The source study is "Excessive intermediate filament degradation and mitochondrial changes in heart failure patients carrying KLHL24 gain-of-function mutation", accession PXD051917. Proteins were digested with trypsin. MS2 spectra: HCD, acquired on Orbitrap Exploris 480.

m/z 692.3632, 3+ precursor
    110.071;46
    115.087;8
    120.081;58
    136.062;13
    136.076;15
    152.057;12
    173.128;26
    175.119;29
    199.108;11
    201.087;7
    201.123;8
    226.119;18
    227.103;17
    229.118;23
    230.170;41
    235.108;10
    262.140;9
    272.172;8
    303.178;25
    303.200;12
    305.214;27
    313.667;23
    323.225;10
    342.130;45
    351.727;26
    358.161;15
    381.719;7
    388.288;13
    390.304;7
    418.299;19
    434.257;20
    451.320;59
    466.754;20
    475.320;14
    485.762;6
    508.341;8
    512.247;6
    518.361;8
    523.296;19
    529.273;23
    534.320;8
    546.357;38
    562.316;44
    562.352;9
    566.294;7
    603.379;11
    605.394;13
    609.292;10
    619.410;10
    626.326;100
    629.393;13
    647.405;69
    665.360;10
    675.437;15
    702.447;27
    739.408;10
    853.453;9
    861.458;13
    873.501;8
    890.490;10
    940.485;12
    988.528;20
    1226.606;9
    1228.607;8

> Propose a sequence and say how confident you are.
[TMTpro]-LGATPEDFSNLPPEQR (0.99)

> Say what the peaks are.
120.081 [immonium F]; 175.119 [y1]; 303.178 [y2]; 305.214 [cleaved tag]; 313.667 [y5^2]; 342.130 [int. PED]; 390.304 [a1]; 418.299 [b1]; 475.320 [b2]; 512.247 [y4-NH3]; 518.361 [a3]; 529.273 [y4]; 546.357 [b3]; 619.410 [a4]; 626.326 [y5]; 629.393 [b4-H2O]; 647.405 [b4]; 739.408 [y6]; 853.453 [y7]; 873.501 [b6]; 940.485 [y8]; 988.528 [b7]

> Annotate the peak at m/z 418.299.
For m/z 418.299, the assignment is b1: the first residue (L), charge 1+.